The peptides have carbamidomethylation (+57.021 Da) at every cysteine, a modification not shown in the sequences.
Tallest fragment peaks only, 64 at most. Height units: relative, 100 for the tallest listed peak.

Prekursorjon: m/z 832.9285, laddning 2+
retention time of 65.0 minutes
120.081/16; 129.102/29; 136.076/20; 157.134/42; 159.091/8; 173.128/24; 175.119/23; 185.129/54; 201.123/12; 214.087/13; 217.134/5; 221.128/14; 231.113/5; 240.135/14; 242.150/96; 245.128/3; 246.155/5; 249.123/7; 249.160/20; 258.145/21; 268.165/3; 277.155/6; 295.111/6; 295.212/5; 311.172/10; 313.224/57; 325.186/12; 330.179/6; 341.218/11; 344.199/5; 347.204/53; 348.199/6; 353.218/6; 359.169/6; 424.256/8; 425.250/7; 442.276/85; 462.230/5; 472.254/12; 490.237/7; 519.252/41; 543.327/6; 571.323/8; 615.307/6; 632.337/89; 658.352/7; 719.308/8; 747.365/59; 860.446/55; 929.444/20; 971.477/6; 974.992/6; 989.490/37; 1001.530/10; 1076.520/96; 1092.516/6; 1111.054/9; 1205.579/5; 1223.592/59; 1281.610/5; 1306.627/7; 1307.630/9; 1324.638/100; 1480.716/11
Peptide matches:
- ALGVTFSEIDIGDTAR 99%
Modified residues: none
Theoretical neutral mass: 1663.8417 Da
Share of listed intensity explained: 76%
Protein match: Glutamine-dependent NAD(+) synthetase (nadE, P9WJJ3)
Location: 418-433
Neutral mass: 1663.842 Da
Order taken from the database: A1-L2
Annotation: 120.081 is imm. F; 157.134 is a2; 173.128 is internal-VT-28; 175.119 is y1; 185.129 is b2; 201.123 is internal-VT; 221.128 is internal-TF-28; 231.113 is internal-TF-18; 240.135 is internal-GVT-18; 242.150 is b3; 246.155 is y2; 249.123 is internal-TF; 258.145 is internal-GVT; 313.224 is a4; 330.179 is y3-17; 341.218 is b4; 347.204 is y3; 424.256 is b5-18; 462.230 is y4; 519.252 is y5; 571.323 is b6-18; 615.307 is y6-17; 632.337 is y6; 658.352 is b7-18; 747.365 is y7; 860.446 is y8; 971.477 is y9-18; 989.490 is y9; 1076.520 is y10; 1205.579 is y11-18; 1223.592 is y11; 1306.627 is y12-18; 1307.630 is y12-18+i; 1324.638 is y12; 1480.716 is y14

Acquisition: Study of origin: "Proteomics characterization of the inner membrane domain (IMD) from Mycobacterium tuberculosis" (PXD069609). The sample analysed here came from Mycobacterium tuberculosis TBR27. Membrane domains of Mycobacterium tuberculosis were separated by sucrose density gradient into the inner membrane domain (IMD) and the conventional plasma membrane-cell wall fraction (PM-CW). Proteomes were compared in biological triplicates. A separate IP experiment used PyrD-HA to purify IMD vesicles, with wild-type as negative control. Conditions of this sample: material: inner membrane domain fraction; medium: Middlebrook 7H9 with OADC. Protein cleavage by trypsin. Note that the instrument was Q Exactive.